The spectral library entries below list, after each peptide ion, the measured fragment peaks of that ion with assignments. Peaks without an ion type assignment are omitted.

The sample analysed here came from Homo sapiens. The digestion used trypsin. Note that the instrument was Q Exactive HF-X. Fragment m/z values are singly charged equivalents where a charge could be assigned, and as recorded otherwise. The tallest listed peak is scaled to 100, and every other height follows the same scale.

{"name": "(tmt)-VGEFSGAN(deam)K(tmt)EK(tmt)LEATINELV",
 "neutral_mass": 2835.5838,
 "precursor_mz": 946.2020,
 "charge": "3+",
 "masses": [213.161,230.170,231.170,244.093,301.243,329.238,357.177,515.303,992.489,1836.046,1845.111,1949.129,2078.173,2149.212,2222.264,2232.250,2250.260,2335.352,2345.333,2363.344,2449.391,2477.386,2578.434,2588.406,2606.429,2719.512,2836.588],
 "heights": [8,34,5,8,6,9,6,10,42,6,12,6,36,19,15,18,55,11,7,23,9,91,34,8,100,18,36],
 "ann": ["y_2-H2O","intact tag","y_2","int(NE)","a_1","b_1","int(INE)","b_3","b_8","b_11","y_12","b_12","b_13","b_14","a_15","b_15-H2O","b_15","a_16","b_16-H2O","b_16","a_17","b_17","a_18","b_18-H2O","b_18","b_19","precursor"]}
Confidence: 0.98

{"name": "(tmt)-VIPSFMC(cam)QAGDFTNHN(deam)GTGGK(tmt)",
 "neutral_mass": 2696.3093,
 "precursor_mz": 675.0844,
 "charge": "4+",
 "masses": [101.071,104.053,110.071,120.081,133.043,230.170,289.097,301.244,329.238,376.276,433.298,442.323,490.319,608.398,626.408,648.388,745.481,755.466,763.415,773.477,900.475,904.517,1014.517,1262.633,1434.682,1505.719,1616.753],
 "heights": [15,51,42,100,39,88,24,11,41,34,11,80,19,33,53,66,31,18,62,86,37,35,11,19,27,20,14],
 "ann": ["imm Q","imm M","imm H","imm F","imm C(cam)","intact tag","int(C(cam)Q)","a_1","b_1","y_1","y_2","b_2","y_3","b_4-H2O","b_4","y_5","a_5","b_5-H2O","y_6","b_5","y_7","b_6","y_8","y_10","y_12","y_13","y_14-NH3"]}
Confidence: 0.99